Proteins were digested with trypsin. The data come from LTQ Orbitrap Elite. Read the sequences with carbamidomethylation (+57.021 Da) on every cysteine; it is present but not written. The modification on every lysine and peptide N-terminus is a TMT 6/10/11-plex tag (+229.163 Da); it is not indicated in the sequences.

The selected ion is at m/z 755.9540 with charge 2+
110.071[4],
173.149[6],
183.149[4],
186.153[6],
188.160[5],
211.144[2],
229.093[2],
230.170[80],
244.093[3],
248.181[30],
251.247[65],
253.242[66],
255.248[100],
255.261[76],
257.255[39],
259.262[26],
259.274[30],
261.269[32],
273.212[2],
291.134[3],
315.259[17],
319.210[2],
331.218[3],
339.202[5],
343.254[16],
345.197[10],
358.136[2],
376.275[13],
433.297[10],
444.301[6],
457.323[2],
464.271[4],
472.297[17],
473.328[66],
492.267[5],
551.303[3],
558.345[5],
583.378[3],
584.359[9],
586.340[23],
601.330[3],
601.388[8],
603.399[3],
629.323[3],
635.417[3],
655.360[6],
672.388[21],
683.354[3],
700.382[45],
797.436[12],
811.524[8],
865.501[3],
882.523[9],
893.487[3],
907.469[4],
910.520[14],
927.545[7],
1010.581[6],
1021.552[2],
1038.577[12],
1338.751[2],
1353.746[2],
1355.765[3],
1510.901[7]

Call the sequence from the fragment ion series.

The 2+ precursor ion, m/z 755.9540, has neutral mass 1509.893 Da.

Take water plus a proton (19.018) as the start and read the y series from the C-terminus:
y1 376.275: +357.257 = K(+229.16)
y2 473.328: +97.053 = P
y3 601.388: +128.060 = Q
y5 811.524: +210.136 = a gap (could be L/I + P, in either order)
Remaining mass between the last y ion and MH+: 699.38 = residues left unassigned

b ladder from the N-terminus, baseline proton = 1.007:
b1 343.254: +342.247 = L/I with the terminal +229.16
b2 472.297: +129.043 = E
b3 586.340: +114.043 = N
b4 700.382: +114.042 = N
b5 797.436: +97.054 = P
b6 910.520: +113.084 = L/I
b7 1038.577: +128.057 = Q
MH+ less water exceeds the last b ion by 454.31, corresponding to a gap (could be K(+229.16) + P, in either order)

Answer: the peptide is LENNPLQPK, with calculated mass 1509.892 Da. The mass differences alone cannot distinguish L from I.

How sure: 99%
Fragment matches:
230.170,cleaved tag
315.259,a1
339.202,internal PLQ
343.254,b1
358.136,internal ENN
376.275,y1
444.301,a2
472.297,b2
473.328,y2
558.345,a3
583.378,y3-H2O
584.359,y3-NH3
586.340,b3
601.388,y3
672.388,a4
683.354,b4-NH3
700.382,b4
797.436,b5
811.524,y5
882.523,a6
893.487,b6-NH3
910.520,b6
1010.581,a7
1021.552,b7-NH3
1038.577,b7
1510.901,precursor